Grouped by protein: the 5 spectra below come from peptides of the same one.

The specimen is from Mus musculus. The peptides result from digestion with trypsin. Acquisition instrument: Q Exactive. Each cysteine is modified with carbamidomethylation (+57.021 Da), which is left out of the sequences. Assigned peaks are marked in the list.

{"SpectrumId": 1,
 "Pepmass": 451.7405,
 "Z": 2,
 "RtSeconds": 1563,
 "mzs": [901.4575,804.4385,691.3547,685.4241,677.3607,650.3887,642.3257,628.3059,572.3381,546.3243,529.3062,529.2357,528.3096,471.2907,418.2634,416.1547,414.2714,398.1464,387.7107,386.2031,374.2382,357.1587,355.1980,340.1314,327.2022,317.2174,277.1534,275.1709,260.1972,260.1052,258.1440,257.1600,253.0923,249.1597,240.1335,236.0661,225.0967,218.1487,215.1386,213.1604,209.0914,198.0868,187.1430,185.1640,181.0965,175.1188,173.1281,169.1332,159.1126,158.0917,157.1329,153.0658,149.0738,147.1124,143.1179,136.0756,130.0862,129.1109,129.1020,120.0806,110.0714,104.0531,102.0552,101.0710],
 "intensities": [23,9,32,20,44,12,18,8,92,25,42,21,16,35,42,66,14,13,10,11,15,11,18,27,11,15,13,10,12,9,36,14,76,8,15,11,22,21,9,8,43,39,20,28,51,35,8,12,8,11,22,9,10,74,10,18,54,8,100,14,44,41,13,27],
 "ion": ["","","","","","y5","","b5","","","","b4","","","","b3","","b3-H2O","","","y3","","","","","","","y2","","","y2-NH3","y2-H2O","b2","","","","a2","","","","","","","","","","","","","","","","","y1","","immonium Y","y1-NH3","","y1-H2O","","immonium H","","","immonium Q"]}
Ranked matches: {"DHYIVQK": "secure"}

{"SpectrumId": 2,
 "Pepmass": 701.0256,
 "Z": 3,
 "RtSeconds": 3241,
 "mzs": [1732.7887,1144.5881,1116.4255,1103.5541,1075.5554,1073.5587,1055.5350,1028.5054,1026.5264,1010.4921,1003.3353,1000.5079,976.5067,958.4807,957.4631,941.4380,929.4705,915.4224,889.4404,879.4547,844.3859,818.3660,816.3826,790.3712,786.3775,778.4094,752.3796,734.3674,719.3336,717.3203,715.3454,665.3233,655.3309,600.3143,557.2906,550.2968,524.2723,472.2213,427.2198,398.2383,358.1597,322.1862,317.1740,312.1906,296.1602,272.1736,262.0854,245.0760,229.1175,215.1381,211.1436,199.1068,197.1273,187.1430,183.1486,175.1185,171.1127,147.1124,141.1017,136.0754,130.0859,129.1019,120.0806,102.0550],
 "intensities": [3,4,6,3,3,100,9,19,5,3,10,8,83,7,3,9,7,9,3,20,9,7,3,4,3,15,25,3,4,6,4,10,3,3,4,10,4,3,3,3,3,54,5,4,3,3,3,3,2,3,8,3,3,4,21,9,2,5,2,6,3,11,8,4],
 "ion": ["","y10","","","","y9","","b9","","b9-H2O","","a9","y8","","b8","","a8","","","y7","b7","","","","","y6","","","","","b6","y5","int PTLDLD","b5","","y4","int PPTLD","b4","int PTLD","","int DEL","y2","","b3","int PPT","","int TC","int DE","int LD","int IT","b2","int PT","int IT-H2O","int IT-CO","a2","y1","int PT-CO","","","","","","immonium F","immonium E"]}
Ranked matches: {"PITCKDELAPPTLDLDFR": "secure"}

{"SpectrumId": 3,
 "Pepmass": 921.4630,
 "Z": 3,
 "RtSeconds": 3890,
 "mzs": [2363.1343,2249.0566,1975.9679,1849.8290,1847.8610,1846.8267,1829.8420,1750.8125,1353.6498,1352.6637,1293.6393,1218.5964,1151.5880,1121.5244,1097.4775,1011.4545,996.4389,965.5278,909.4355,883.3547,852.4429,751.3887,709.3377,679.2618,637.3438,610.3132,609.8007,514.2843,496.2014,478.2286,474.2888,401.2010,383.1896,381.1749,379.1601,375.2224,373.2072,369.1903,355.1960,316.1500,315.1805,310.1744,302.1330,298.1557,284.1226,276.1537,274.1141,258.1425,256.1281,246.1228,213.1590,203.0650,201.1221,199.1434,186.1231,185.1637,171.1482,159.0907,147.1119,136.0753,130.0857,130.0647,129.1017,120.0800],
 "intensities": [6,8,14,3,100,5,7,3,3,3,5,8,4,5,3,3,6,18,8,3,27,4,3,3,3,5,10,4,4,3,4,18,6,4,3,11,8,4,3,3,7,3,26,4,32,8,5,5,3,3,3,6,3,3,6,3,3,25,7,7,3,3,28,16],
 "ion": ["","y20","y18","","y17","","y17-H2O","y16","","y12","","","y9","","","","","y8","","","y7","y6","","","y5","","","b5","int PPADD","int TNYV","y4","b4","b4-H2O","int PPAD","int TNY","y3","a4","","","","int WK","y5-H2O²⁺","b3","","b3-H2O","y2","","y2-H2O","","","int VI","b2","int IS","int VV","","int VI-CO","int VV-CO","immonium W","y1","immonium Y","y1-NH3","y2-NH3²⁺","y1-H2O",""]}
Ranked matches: {"N(deam)SVVISWKPPADDGGSWITNYVVEK": "secure"}

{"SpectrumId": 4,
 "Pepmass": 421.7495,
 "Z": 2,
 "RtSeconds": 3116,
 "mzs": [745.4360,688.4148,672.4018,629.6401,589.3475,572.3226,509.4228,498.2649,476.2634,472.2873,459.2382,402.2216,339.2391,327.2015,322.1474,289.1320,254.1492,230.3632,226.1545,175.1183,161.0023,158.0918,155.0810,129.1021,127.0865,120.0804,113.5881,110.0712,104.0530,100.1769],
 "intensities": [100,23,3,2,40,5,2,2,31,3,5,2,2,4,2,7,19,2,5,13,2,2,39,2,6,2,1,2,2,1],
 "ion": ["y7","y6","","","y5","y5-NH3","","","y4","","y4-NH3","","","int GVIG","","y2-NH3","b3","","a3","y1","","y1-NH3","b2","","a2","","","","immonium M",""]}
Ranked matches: {"PGVIGLMR": "secure"}

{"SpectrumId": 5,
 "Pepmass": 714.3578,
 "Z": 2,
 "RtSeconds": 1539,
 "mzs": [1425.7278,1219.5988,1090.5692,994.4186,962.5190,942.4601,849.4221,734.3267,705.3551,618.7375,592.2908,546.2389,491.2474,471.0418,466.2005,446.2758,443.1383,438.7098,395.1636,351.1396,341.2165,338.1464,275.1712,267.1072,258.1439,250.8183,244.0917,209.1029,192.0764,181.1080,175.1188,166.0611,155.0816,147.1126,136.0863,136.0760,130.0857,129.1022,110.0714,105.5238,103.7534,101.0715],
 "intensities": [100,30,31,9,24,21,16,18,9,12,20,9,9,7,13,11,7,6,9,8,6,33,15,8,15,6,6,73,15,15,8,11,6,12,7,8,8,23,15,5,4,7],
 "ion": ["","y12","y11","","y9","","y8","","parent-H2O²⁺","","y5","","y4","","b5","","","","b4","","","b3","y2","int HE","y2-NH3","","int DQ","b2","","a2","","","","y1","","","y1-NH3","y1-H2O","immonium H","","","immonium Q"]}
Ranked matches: {"AHEGALTGVTTDQK": "secure"}

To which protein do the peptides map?
Titin (Ttn, A2ASS6).